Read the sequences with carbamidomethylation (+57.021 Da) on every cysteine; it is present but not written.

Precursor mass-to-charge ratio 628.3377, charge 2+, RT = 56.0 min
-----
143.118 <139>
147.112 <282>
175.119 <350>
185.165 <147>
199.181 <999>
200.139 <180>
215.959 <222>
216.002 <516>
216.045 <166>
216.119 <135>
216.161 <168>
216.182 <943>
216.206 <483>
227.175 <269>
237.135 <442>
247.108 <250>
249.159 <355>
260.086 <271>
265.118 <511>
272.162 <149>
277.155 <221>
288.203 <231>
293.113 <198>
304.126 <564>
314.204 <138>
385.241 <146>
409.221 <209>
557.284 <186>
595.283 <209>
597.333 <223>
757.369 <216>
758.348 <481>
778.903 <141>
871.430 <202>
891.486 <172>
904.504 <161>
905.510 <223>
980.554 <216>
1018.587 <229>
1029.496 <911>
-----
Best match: LISAIYADYAR
Probability correct: 99%
Modified residues: none; Formula: C58H90N14O17; Calculated mass: 1254.6608 Da; Share of listed intensity explained: 33%; Organism: Bos taurus; Observed mass: 1254.661 Da
Peak labels:
-----
143.118 <139> <none>
147.112 <282> <none>
175.119 <350> <y1>
185.165 <147> <none>
199.181 <999> <a2>
200.139 <180> <none>
215.959 <222> <none>
216.002 <516> <none>
216.045 <166> <none>
216.119 <135> <none>
216.161 <168> <none>
216.182 <943> <none>
216.206 <483> <none>
227.175 <269> <b2>
237.135 <442> <none>
247.108 <250> <none>
249.159 <355> <none>
260.086 <271> <none>
265.118 <511> <none>
272.162 <149> <internal ISA>
277.155 <221> <none>
288.203 <231> <none>
293.113 <198> <none>
304.126 <564> <none>
314.204 <138> <b3>
385.241 <146> <b4>
409.221 <209> <y3>
557.284 <186> <none>
595.283 <209> <y5>
597.333 <223> <none>
757.369 <216> <none>
758.348 <481> <y6>
778.903 <141> <none>
871.430 <202> <y7>
891.486 <172> <none>
904.504 <161> <none>
905.510 <223> <none>
980.554 <216> <none>
1018.587 <229> <none>
1029.496 <911> <y9>
-----

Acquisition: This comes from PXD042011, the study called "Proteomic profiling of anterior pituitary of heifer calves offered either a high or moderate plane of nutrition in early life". Origin (species): Bos taurus. The sample: material: anterior pituitary; time: 21 weeks of age. The proteins had been digested by trypsin. Instrument: Q Exactive HF; fragmentation: HCD.